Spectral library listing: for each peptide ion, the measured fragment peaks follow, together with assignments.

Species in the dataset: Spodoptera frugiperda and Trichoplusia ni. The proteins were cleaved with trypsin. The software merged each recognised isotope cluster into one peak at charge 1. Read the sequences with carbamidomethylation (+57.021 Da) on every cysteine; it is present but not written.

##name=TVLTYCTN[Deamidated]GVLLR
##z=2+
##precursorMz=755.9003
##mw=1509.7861
|Mass|rel. int.|Ion|
|---|---|---|
|120.080|47||
|125.352|38||
|129.102|84||
|130.087|70||
|130.626|43||
|136.076|69|imm Y|
|147.112|63||
|173.129|612|a2|
|175.119|67|y1|
|178.235|321||
|185.165|109||
|201.124|493|b2|
|215.139|85|int LT|
|230.296|59||
|284.160|51||
|314.206|64|b3|
|429.211|51||
|514.461|55||
|557.374|336|y5|
|609.766|62||
|773.452|309|y7|
|933.485|707|y8|
|1096.541|983|y9|
|1113.248|64||
|1197.594|1000|y10|
|1310.685|677|y11|
//
Conf.: confident, 98%

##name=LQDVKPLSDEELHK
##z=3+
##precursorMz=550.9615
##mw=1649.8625
|Mass|rel. int.|Ion|
|---|---|---|
|129.102|554|y1-H2O|
|131.118|232||
|136.076|50||
|140.536|33||
|141.490|35||
|144.323|36||
|147.112|61|y1|
|162.575|38||
|187.108|178||
|199.181|60||
|225.123|58|b2-NH3|
|242.150|97|b2|
|284.172|59|y2|
|379.597|52||
|397.733|54||
|507.927|73||
|534.278|127|y9 2+|
|598.313|85|y10 2+|
|661.347|65||
|718.326|52||
|719.343|51||
|724.811|68||
|760.886|232|y13-NH3 2+|
|769.906|61||
|770.383|62|y6|
|857.415|153|y7|
|874.427|71||
|921.424|56||
|1067.536|1000|y9|
|1409.732|312|y12|
//
Conf.: confident, 99%

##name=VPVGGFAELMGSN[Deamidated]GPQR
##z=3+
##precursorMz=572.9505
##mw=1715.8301
|Mass|rel. int.|Ion|
|---|---|---|
|169.133|63|a2|
|175.119|168|y1|
|181.097|58||
|209.092|62||
|215.139|113|int EL-CO|
|242.586|33||
|243.134|423|int EL|
|276.167|146||
|294.182|164||
|347.202|254||
|349.667|34|y7-H2O 2+|
|400.226|40|y3|
|406.200|38||
|415.181|34|y8-H2O 2+|
|418.241|766||
|423.223|48||
|451.220|415||
|457.253|809|y4|
|522.301|36||
|529.284|33||
|531.326|794||
|558.218|49||
|614.284|134||
|628.343|64|b7|
|658.319|165||
|659.316|333|y6|
|677.380|36||
|694.390|1000||
|698.317|111|y7-H2O|
|716.334|878|y7|
|729.376|37||
|757.386|734|b8|
|766.375|41||
|771.410|67||
|823.432|245||
|829.363|36|y8-H2O|
|842.471|42||
|847.378|212|y8|
|870.472|490|b9|
|936.523|117||
//
Conf.: probable, 95%

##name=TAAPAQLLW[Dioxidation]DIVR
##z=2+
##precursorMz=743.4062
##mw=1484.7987
|Mass|rel. int.|Ion|
|---|---|---|
|141.102|91|int AP-CO|
|145.098|104|a2|
|169.097|113|int AP|
|171.113|17||
|173.092|246|b2|
|175.119|66|y1|
|200.103|23|int AQ|
|244.129|55|b3|
|274.187|31|y2|
|297.156|206|int PAQ|
|299.062|35||
|313.186|21|int AQL|
|368.193|21|int APAQ|
|382.247|28||
|387.272|92|y3|
|410.241|73|int PAQL|
|502.297|51|y4|
|575.278|19||
|613.336|36|y10-NH3 2+|
|613.829|33||
|703.343|66|y5-NH3|
|704.328|58||
|720.366|206|y5|
|730.312|22||
|829.388|25||
|833.452|424|y6|
|930.431|28||
|931.450|26||
|946.538|474|y7|
|1056.584|92|y8-H2O|
|1057.570|117|y8-NH3|
|1074.596|388|y8|
|1100.533|53||
|1103.494|48||
|1110.585|23||
|1128.604|26|y9-NH3|
|1145.633|396|y9|
|1201.588|66||
|1242.686|1000|y10|
|1313.721|177|y11|
//
Conf.: probable, 90%

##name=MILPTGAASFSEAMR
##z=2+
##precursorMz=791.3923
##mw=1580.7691
|Mass|rel. int.|Ion|
|---|---|---|
|120.081|23|imm F|
|129.102|24||
|171.113|45|int PT-CO|
|175.119|32|y1|
|199.108|44|int PT|
|217.137|274|a2|
|230.114|11|int TGA|
|238.119|19|int PTG-H2O|
|245.105|11||
|245.132|225|b2|
|256.130|17|int PTG|
|327.167|40|int PTGA|
|358.218|23|b3|
|377.193|16|y3|
|398.204|20|int PTGAA|
|488.246|123||
|593.268|38|y5|
|603.787|11|y12-H2O 2+|
|696.410|11||
|716.362|19||
|740.335|46|y6|
|827.374|149|y7|
|898.408|154|y8|
|969.444|61|y9|
|1026.468|285|y10|
|1109.509|11|y11-H2O|
|1127.515|229|y11|
|1137.499|24||
|1206.557|49|y12-H2O|
|1224.570|1000|y12|
|1285.593|32||
|1337.636|40||
|1337.660|45|y13|
//
Conf.: confident, 99%

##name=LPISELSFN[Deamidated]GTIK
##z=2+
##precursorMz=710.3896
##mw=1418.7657
|Mass|rel. int.|Ion|
|---|---|---|
|129.102|20|y1-H2O|
|141.102|22||
|147.113|52|y1|
|169.097|28||
|173.092|21||
|178.235|66||
|183.149|407|a2|
|211.144|398|b2|
|214.117|18||
|217.082|30|int SE|
|260.196|22|y2|
|280.167|20|int PIS-H2O|
|298.176|71|int PIS|
|324.227|26|b3|
|330.167|62|int ISE|
|400.258|21|y4-H2O|
|409.211|24||
|411.263|49|b4|
|418.265|210|y4|
|427.218|50|int PISE|
|490.191|19||
|515.287|21|y5-H2O|
|522.288|23|b5-H2O|
|533.292|188|y5|
|540.306|78|b5|
|654.843|53||
|680.358|144|y6|
|767.394|297|y7|
|880.475|262|y8|
|882.468|25||
|994.475|29||
|1009.517|138|y9|
|1078.539|115|y10-H2O|
|1096.553|1000|y10|
|1191.644|23||
|1209.631|176|y11|
|1210.651|185||
|1235.658|20||
|1306.688|264|y12|
|1419.774|104|precursor|
//
Conf.: confident, 99%